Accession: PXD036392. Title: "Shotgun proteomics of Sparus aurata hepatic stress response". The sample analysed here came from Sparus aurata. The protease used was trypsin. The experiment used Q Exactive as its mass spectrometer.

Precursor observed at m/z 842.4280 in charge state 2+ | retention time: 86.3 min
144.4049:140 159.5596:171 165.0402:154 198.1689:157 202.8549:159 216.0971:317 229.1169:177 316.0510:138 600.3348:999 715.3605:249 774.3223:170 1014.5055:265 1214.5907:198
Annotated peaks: 600.3348 -> y5, 715.3605 -> y6 +D, 1014.5055 -> y9 +AEV, 1214.5907 -> y11 +EA, 229.1169 -> b2 +VE
Likeliest peptide: VEAGIEAAEVDPLQDK (confidence 90%)
Monoisotopic mass: 1682.8363 Da | Precursor error: +3.1 ppm | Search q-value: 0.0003 | Protein match: Family with sequence similarity 210 member Ab (FAM210A, A0A671VKK7) | Location: 85-100 | Neutral mass: 1682.841 Da